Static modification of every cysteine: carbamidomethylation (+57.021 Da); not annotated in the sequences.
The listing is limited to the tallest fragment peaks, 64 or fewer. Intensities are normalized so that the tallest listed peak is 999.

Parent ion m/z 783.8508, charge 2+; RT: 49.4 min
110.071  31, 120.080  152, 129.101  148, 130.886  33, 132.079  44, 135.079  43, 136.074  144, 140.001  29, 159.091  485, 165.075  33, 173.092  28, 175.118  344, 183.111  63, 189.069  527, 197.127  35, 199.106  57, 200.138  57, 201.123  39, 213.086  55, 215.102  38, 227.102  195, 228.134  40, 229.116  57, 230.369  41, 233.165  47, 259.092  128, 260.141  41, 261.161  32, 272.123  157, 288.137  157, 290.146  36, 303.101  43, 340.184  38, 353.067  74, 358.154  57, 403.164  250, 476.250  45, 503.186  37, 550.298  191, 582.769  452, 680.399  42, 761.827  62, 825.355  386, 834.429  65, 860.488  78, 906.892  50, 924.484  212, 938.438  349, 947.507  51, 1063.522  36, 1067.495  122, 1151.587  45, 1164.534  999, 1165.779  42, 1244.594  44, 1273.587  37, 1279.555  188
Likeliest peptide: MGVDPELCDFIDR, secure
Modified residues: only the fixed ones | Molecular formula: C66H103N17O23S2 | Calculated mass: 1565.6854 Da | Error: +1.0 ppm | Share of listed intensity explained: 65% | Taxon: Toxoplasma gondii | Residues the ladder does not order: M1-G2, P5-E6, C8-D9, F10-I11
Peak assignments: y1 at 175.118; y2 at 290.146; y4 at 550.298; y6 at 825.355; y7 at 938.438; y9 at 1164.534; y9(2+) at 582.769; y10 at 1279.555; b2 at 189.069; b3 at 288.137; b4 at 403.164; a3 at 260.141; internal PE-28 at 199.106; internal ID-28 at 201.123; internal DP at 213.086; internal VD at 215.102; internal PE at 227.102; internal ID at 229.116; internal FI-28 at 233.165; internal FI at 261.161; internal GVD at 272.123; internal PEL at 340.184; imm(F) at 120.080

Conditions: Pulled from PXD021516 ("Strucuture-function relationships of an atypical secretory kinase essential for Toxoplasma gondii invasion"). The specimen is from Toxoplasma gondii GT1. The sample was digested using trypsin. The mass spectrometer was Q Exactive Plus.